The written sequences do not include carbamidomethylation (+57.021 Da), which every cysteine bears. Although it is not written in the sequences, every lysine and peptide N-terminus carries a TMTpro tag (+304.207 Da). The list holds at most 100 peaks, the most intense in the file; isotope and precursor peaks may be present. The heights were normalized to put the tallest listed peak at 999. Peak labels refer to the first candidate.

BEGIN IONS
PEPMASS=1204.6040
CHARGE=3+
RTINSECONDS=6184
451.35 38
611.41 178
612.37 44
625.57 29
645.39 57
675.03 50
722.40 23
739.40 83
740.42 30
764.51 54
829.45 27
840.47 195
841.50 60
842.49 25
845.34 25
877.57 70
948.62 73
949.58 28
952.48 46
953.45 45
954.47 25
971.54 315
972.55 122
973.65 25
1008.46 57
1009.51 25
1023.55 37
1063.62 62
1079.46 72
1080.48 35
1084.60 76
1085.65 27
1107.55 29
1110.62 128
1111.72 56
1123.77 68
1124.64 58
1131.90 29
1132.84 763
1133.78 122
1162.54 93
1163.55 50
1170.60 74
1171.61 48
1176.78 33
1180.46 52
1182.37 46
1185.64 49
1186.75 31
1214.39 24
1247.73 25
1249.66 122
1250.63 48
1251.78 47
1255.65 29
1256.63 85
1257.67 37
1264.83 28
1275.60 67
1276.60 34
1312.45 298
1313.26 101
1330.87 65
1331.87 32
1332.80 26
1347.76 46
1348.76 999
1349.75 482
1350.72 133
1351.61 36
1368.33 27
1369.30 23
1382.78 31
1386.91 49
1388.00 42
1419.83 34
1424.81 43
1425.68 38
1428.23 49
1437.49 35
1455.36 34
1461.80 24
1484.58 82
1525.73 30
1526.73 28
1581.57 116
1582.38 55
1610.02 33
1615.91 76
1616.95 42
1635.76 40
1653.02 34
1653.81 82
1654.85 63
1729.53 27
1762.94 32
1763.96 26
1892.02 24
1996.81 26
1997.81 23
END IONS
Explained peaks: 1348.76 b10, 1132.84 y17^2+, 1349.75 b10 isotope, 971.54 y5, 1312.45 b22-H2O^2+, 840.47 y4, 611.41 y2, 972.55 y5 isotope, 1249.66 b9, 1581.57 b26^2+, 1256.63 y8, 739.40 y3, 1615.91 b13, 1084.60 y6, 948.62 b6, 877.57 b5, 1063.62 b7, 841.50 y4 isotope, 764.51 b4, 1185.64 y7, 1250.63 b9 isotope, 1182.37 y18^2+, 612.37 y2 isotope, 1424.81 y23^2+, 1616.95 b13 isotope, 451.35 y1, 1257.67 y8 isotope, 1419.83 y9, 1762.94 b14, 1186.75 y7 isotope, 740.42 y3 isotope, 949.58 b6 isotope, 1085.65 y6 isotope, 1368.33 y22^2+, 1763.96 b14 isotope, 1892.02 b15, 722.40 y3-NH3
Best match: MNTLLAN(deam)GEVPGLFEGDEYATLMTQCK
Conf.: probable, 95%
PTMs: deamidation on N7; Precursor mass error: +1.3 ppm; Share of listed intensity explained: 62%; Order taken from the database: M1-L4, G8-E9, P11-L13, G16-E18

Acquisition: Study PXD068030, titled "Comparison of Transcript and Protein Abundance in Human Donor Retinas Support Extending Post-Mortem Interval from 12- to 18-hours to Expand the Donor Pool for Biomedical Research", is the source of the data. The sample was taken from Homo sapiens. Retina punches were lysed in SDS/TEAB by bead beating and sonication, then S-Trap trypsin digested and TMTpro 16-plex labelled. The mixture was split into 20 online high-pH fractions, then run on low-pH 140-min RP LC on an Orbitrap Eclipse with SPS-MS3. Conditions of this sample: material: retina (macular punch inferior to fovea); mixed in multiplex: post-mortem interval 12 h and 18 h, 7 donors; fraction: high pH fraction 29% acetonitrile. Enzyme used for proteolysis: trypsin. The instrument was Orbitrap Eclipse, and the fragmentation method was CID. Fragments were measured at unit resolution, so match them within 0.5 m/z.